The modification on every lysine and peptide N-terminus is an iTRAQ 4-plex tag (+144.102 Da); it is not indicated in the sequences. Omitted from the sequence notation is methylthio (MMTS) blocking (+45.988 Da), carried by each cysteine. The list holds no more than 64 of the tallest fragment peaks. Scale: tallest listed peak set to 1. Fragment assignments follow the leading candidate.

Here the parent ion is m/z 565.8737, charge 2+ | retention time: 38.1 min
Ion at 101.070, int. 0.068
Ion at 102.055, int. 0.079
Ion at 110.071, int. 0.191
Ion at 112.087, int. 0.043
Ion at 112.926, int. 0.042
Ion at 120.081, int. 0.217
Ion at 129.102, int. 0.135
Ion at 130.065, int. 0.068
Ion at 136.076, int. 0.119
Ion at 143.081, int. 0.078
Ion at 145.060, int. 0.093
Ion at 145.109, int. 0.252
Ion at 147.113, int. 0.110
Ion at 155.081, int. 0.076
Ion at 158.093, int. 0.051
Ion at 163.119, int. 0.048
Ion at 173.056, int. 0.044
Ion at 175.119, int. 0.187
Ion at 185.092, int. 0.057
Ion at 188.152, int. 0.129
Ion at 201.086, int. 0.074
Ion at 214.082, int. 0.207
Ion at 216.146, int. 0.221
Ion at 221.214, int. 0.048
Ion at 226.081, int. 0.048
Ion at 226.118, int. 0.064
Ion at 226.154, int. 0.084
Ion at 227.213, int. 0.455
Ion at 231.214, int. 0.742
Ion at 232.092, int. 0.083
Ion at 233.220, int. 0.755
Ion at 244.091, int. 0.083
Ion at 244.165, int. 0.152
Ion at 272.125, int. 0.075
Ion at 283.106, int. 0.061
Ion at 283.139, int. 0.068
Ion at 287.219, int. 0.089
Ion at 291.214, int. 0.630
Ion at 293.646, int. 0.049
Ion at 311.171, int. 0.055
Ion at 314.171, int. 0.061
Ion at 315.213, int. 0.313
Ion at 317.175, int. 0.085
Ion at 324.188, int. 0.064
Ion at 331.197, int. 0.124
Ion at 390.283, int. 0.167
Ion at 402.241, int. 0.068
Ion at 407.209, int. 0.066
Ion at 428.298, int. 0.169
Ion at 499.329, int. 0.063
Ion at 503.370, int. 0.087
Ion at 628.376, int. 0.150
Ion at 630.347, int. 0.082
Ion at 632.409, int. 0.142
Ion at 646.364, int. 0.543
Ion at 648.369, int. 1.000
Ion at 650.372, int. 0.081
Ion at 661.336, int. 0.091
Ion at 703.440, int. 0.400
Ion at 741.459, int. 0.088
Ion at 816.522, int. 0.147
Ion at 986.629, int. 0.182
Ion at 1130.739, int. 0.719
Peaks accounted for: 1130.739: precursor, 291.214: y1, 703.440: y5, 315.213: b2, 145.109: intact tag, 216.146: b1, 428.298: b3, 390.283: y2, 628.376: b5, 816.522: y6, 632.409: y4, 188.152: a1, 287.219: a2, 741.459: b6, 503.370: y3, 102.055: immonium E, 499.329: b4, 314.171: int. IAE
Best candidate: AVIAELVK, 50%; or AVLAELVK, 50%
The sequence fits with Ile and with Leu.
Measured neutral mass: 1129.733 Da

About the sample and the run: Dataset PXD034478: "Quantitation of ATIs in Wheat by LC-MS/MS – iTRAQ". The study covers Triticum aestivum and Triticum turgidum subsp. durum. Sample conditions: material: wholemeal flour (grain); extract: total extractable protein (50% 1-propanol, Tris-HCl, DTT), tryptic peptides; itraq mix: control cultivar (114, 116) and ATI-silenced line (115, 117). Digestion enzyme: trypsin. Spectra from Q Exactive HF.